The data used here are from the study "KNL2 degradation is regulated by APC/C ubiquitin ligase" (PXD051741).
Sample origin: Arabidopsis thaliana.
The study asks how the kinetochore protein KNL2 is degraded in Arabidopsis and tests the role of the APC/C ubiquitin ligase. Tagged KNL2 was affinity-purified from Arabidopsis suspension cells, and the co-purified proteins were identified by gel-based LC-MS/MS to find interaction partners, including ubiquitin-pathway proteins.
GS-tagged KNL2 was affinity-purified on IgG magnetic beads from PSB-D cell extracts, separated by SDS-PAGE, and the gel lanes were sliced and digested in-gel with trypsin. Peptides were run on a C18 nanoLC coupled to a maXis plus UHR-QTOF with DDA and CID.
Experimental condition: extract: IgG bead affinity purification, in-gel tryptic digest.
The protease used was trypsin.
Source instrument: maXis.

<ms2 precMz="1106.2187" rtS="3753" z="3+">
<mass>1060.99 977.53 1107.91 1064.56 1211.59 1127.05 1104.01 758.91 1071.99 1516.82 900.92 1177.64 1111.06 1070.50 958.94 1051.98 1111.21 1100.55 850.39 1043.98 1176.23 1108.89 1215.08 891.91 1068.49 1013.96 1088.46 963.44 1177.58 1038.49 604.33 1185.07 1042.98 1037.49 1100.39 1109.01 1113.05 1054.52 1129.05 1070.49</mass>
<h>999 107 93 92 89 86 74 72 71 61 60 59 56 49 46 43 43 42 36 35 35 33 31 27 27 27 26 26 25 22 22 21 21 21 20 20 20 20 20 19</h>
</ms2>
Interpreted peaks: y6 at 604.33; y14 2+ at 758.91; b16 2+ at 850.39; b17-H2O 2+ at 891.91; b17 2+ at 900.92; y9 at 977.53; b19 2+ at 1013.96; y10 at 1064.56; b20 2+ at 1070.50; precursor-NH3 3+ at 1100.55; b21 2+ at 1127.05; y11 at 1177.64; y21 2+ at 1185.07; y14 at 1516.82
Hits:
  VQAHAASAVLNFSENC(cam)TPEILSPYLDGVVSK (probable)
Mods: carbamidomethylation on C16; Calculated mass: 3315.6445 Da; Share of listed intensity explained: 28%; Cleavages seen: 8 of 30; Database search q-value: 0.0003; Residues whose order the peaks leave open: V1-L10, N11-C16, P18-E19, P23-L25, D26-K31